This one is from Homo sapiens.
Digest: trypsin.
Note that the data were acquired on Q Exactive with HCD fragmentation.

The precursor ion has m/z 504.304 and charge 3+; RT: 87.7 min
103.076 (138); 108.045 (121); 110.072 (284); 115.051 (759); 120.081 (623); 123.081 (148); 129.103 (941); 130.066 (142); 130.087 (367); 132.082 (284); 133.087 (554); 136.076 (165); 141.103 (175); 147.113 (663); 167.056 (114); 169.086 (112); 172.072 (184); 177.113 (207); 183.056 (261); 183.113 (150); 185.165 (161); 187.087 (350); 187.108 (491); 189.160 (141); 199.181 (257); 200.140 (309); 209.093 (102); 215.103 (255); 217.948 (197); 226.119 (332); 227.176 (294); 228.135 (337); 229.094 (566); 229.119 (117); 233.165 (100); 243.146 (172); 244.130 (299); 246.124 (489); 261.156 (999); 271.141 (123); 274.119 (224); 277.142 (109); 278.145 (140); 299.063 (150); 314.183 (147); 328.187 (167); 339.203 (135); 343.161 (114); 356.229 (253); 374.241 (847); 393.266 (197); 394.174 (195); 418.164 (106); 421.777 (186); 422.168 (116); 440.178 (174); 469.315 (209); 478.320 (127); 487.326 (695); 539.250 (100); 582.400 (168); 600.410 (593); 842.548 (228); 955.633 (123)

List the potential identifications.
GGNLDVLK(+114.04)LLLNK
Reliability: almost certain, 99%

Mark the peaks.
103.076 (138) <?>; 108.045 (121) <?>; 110.072 (284) <?>; 115.051 (759) <b2+>; 120.081 (623) <?>; 123.081 (148) <?>; 129.103 (941) <y1-H2O+>; 130.066 (142) <?>; 130.087 (367) <y1-NH3+>; 132.082 (284) <?>; 133.087 (554) <?>; 136.076 (165) <?>; 141.103 (175) <?>; 147.113 (663) <y1+>; 167.056 (114) <?>; 169.086 (112) <?>; 172.072 (184) <?>; 177.113 (207) <?>; 183.056 (261) <?>; 183.113 (150) <?>; 185.165 (161) <?>; 187.087 (350) <?>; 187.108 (491) <?>; 189.160 (141) <?>; 199.181 (257) <?>; 200.140 (309) <?>; 209.093 (102) <?>; 215.103 (255) <?>; 217.948 (197) <?>; 226.119 (332) <?>; 227.176 (294) <?>; 228.135 (337) <?>; 229.094 (566) <b3+>; 229.119 (117) <?>; 233.165 (100) <?>; 243.146 (172) <y2-H2O+>; 244.130 (299) <y2-NH3+>; 246.124 (489) <?>; 261.156 (999) <y2+>; 271.141 (123) <?>; 274.119 (224) <?>; 277.142 (109) <?>; 278.145 (140) <?>; 299.063 (150) <?>; 314.183 (147) <?>; 328.187 (167) <int(LDV)>; 339.203 (135) <?>; 343.161 (114) <int(NLD)>; 356.229 (253) <y3-H2O+>; 374.241 (847) <y3+>; 393.266 (197) <?>; 394.174 (195) <?>; 418.164 (106) <?>; 421.777 (186) <y6++>; 422.168 (116) <?>; 440.178 (174) <b5-NH3+>; 469.315 (209) <y4-H2O+>; 478.320 (127) <y7++>; 487.326 (695) <y4+>; 539.250 (100) <b6-NH3+>; 582.400 (168) <int(LK(+114.04)LL)>; 600.410 (593) <y5+>; 842.548 (228) <y6+>; 955.633 (123) <y7+>

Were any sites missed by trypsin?
No site was missed.

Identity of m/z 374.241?
m/z 374.241 is identified as y3+, representing the last 3 residues (LNK), charge 1+.

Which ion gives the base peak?
m/z 261.156 = y2+; the last 2 residues (NK), charge 1+.